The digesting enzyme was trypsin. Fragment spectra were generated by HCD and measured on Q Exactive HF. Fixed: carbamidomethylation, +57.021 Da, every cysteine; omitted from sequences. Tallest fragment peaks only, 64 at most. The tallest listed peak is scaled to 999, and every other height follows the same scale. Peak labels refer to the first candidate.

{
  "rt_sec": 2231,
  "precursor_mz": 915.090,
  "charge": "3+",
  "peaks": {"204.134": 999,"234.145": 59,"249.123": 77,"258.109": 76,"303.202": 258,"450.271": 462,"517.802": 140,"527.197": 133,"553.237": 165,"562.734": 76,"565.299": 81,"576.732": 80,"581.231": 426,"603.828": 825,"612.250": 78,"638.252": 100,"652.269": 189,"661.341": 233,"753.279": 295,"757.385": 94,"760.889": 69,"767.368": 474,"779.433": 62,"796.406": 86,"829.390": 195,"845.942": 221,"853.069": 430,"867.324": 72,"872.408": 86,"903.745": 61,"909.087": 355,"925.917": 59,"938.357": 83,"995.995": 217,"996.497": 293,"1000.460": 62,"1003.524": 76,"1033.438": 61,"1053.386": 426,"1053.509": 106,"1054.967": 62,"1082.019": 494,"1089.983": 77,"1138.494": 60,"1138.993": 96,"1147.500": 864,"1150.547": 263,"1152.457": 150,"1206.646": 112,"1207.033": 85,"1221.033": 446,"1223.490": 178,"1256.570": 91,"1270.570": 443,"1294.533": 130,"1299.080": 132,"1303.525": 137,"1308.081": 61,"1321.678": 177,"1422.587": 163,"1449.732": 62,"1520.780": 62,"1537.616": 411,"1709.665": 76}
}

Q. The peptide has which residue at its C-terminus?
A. Lysine, symbol K.

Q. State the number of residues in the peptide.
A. A total of 28 residues.

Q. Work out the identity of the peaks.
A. 204.134 [y2] | 258.109 [b3] | 303.202 [y3] | 450.271 [y4] | 517.802 [y9^2+] | 527.197 [b12^2+] | 553.237 [a6] | 565.299 [y5] | 576.732 [b13^2+] | 581.231 [b6] | 603.828 [y11^2+] | 612.250 [b14^2+] | 638.252 [b7] | 661.341 [y12^2+] | 753.279 [b8] | 760.889 [y14^2+] | 779.433 [y7] | 796.406 [y15^2+] | 829.390 [y25^3+] | 845.942 [y16^2+] | 853.069 [y26^3+] | 867.324 [b10] | 909.087 [precursor-H2O^3+] | 938.357 [b11] | 995.995 [y20^2+] | 996.497 [y20^2+ 13C] | 1033.438 [b22^2+] | 1053.386 [b12] | 1053.509 [y21^2+] | 1082.019 [y22^2+] | 1089.983 [b23^2+] | 1138.494 [b24-H2O^2+] | 1138.993 [b24-NH3^2+] | 1147.500 [b24^2+] | 1150.547 [y23^2+] | 1152.457 [b13] | 1206.646 [y11] | 1221.033 [b25^2+] | 1223.490 [b14] | 1270.570 [b26^2+] | 1294.533 [b15] | 1299.080 [b27^2+] | 1321.678 [y12] | 1422.587 [b16] | 1449.732 [y13] | 1520.780 [y14] | 1537.616 [b17] | 1709.665 [b19]

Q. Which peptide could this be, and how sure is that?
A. GEAGEHGDGGADVAAQN(+0.98)GDRVTLDFVGK [99%]